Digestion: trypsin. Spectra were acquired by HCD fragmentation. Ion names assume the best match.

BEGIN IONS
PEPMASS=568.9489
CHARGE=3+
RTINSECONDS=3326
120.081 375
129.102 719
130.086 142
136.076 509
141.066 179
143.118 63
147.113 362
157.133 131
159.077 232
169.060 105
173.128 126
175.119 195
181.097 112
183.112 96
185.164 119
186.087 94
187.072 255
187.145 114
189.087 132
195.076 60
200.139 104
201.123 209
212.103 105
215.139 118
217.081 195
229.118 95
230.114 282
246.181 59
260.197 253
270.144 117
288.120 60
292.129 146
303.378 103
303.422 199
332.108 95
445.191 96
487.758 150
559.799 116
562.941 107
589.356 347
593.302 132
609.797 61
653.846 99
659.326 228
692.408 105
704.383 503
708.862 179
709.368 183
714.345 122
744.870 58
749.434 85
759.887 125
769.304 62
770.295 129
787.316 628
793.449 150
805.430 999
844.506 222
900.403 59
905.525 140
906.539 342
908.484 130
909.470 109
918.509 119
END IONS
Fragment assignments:
- y7, 805.430
- y1-H2O, 129.102
- b8, 787.316
- y6, 704.383
- y1, 147.113
- y5, 589.356
- b2, 187.072
- y2, 260.197
- a2, 159.077
- y1-NH3, 130.086
- b8-NH3, 770.295
- y14^2, 759.887
- y8, 918.509
- y3^2, 187.145
- parent-H2O^3, 562.941
- b2-H2O, 169.060
- DSEI internal, 445.191
- DSE internal, 332.108
- b8-H2O, 769.304
- b9, 900.403
Peptide call: ADDNKDGAITDSEILK (prob. 99%)
Modifications: none | Calculated monoisotopic mass: 1703.8214 Da | Error: +2.0 ppm | Cleavages seen: 8 of 15 | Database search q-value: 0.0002 | Neutral mass: 1703.825 Da | Order not shown by the fragments: A1-D2, D3-A8, S12-E13